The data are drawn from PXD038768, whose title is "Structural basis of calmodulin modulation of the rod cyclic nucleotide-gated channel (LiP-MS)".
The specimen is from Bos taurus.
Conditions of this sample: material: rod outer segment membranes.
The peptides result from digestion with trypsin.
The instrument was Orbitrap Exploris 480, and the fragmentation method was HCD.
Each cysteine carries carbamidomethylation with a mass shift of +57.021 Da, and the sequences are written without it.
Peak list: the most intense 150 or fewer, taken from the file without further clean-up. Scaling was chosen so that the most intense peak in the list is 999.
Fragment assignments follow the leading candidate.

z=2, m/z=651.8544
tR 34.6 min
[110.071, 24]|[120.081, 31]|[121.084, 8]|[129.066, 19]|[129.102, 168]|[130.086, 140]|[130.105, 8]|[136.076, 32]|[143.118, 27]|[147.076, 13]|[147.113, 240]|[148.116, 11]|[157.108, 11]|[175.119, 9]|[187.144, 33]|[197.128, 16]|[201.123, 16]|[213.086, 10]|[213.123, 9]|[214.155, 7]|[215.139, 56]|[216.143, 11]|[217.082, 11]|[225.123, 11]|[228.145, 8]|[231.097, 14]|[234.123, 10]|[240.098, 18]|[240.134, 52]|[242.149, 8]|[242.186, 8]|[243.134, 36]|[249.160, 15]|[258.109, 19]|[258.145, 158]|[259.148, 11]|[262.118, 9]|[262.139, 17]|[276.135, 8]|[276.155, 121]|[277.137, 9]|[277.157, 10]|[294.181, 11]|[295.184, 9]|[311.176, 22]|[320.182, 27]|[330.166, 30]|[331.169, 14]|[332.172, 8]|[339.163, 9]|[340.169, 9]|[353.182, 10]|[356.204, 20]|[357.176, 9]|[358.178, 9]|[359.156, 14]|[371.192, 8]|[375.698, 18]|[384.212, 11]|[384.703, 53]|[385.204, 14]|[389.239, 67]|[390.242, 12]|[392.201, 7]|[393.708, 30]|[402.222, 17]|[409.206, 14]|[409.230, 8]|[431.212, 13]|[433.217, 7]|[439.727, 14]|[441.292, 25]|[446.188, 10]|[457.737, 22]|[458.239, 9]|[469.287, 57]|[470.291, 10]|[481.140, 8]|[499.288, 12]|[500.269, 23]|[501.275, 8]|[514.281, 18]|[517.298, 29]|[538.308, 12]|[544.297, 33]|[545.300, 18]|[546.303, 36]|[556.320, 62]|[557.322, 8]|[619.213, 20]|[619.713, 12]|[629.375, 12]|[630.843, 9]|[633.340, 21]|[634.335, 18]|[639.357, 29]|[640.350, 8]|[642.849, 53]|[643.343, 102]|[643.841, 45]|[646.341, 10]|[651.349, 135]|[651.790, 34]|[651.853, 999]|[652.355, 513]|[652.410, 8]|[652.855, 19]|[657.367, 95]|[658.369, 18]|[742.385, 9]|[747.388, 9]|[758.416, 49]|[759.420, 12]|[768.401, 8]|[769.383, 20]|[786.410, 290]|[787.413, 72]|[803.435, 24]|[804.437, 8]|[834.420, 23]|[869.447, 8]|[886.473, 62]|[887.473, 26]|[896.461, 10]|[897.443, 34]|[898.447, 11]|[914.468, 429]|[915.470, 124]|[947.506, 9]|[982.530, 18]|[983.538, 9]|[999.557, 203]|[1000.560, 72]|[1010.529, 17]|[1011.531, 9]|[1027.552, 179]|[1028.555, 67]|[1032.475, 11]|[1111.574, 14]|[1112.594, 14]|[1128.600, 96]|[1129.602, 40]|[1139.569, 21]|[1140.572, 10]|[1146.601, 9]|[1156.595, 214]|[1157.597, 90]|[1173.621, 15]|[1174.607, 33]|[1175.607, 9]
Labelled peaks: 147.113 is y1 +K; 276.155 is y2 +E; 389.239 is y3 +L; 517.298 is y4 +Q; 646.341 is y5 +E; 747.388 is y6 +T; 834.420 is y7 +S; 947.506 is y8 +I; 1146.601 is y10 +AQ; 228.145 is b2 +RA; 356.204 is b3 +Q; 469.287 is b4 +I; 556.320 is b5 +S; 657.367 is b6 +T; 786.410 is b7 +E; 393.708 is b7++; 914.468 is b8 +Q; 457.737 is b8++; 1027.552 is b9 +L; 514.281 is b9++; 1156.595 is b10 +E; 129.102 is y1-H2O; 130.086 is y1-NH3; 258.145 is y2-H2O; 499.288 is y4-H2O; 500.269 is y4-NH3; 538.308 is b5-H2O; 639.357 is b6-H2O; 320.182 is b6-H2O++; 768.401 is b7-H2O; 769.383 is b7-NH3; 384.703 is b7-H2O++; 896.461 is b8-H2O; 897.443 is b8-NH3; 1010.529 is b9-NH3; 1139.569 is b10-NH3; 441.292 is a4; 629.375 is a6; 758.416 is a7; 886.473 is a8; 999.557 is a9; 1128.600 is a10; 642.849 is precursor-H2O++; 643.343 is precursor-NH3++; 651.853 is precursor++; 201.123 is internal IS; 213.086 is internal TE-H2O; 214.155 is internal QI-CO; 215.139 is internal LE-CO; 225.123 is internal LE-H2O; 231.097 is internal TE; 240.098 is internal EQ-H2O; 242.149 is internal QI; 243.134 is internal LE; 258.109 is internal EQ; 353.182 is internal EQL-H2O; 359.156 is internal TEQ; 371.192 is internal EQL; 431.212 is internal ISTE; 446.188 is internal STEQ; 130.105 is y1-H2O M+1; 148.116 is y1 M+1; 216.143 is internal LE-CO M+1; 259.148 is y2-H2O M+1; 277.157 is y2 M+1; 385.204 is b7-H2O++ M+1; 390.242 is y3 M+1; 458.239 is b8++ M+1; 470.291 is b4 M+1; 501.275 is y4-NH3 M+1; 557.322 is b5 M+1; 643.841 is precursor-NH3++ M+1; 652.355 is precursor++ M+1; 652.855 is precursor++ M+2; 658.369 is b6 M+1; 759.420 is a7 M+1; 787.413 is b7 M+1; 887.473 is a8 M+1; 898.447 is b8-NH3 M+1; 915.470 is b8 M+1; 1000.560 is a9 M+1; 1011.531 is b9-NH3 M+1; 1028.555 is b9 M+1; 1129.602 is a10 M+1; 1140.572 is b10-NH3 M+1; 1157.597 is b10 M+1
Candidate sequences:
1. RAQISTEQLEK | 99%
Formula: C54H95N17O20 | Precursor mass error: +0.2 ppm | Share of listed intensity explained: 84% | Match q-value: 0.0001 | Organism: Bos taurus | Order not shown by the fragments: none